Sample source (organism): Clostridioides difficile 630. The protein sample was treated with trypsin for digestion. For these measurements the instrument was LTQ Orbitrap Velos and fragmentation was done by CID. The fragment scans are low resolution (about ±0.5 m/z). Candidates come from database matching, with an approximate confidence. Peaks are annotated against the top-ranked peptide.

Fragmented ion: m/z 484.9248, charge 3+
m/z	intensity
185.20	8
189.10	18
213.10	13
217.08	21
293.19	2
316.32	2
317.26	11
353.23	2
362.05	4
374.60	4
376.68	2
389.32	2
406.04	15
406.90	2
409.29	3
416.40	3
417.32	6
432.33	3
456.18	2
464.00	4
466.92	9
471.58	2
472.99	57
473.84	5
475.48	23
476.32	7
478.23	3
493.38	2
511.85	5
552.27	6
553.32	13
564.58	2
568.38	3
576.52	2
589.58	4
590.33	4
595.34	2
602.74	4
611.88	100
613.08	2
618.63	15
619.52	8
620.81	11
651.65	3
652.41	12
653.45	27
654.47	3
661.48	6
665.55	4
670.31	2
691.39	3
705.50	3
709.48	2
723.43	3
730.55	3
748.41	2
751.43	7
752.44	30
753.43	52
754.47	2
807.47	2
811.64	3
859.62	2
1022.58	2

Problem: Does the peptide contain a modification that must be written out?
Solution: No modification to report.

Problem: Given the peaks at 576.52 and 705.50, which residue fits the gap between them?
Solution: The separation is 128.98, consistent with glutamate (E) at residue mass 129.04.

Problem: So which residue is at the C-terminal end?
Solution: Residue: lysine (K).

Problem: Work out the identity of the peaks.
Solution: 691.39 (y6), 748.41 (y7), 620.81 (y11²⁺), 670.31 (y12²⁺), 213.10 (b2), 576.52 (b5), 705.50 (b6), 353.23 (b6²⁺), 432.33 (b8²⁺), 611.88 (y11-H2O²⁺), 466.92 (b9-H2O²⁺), 185.20 (a2)

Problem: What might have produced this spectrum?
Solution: {"IVSIYEGTSEVQK": "99%"}

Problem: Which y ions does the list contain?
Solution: y6, y7, y11 and y12.

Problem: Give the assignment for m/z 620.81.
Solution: The ion at m/z 620.81 is y11²⁺, corresponding to the last 11 residues (SIYEGTSEVQK), charge 2+.

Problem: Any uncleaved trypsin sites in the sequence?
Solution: None.

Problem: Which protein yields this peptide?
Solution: Acyl-CoA dehydrogenase, short-chain specific (acdB, Q188I5), residues 356 to 368.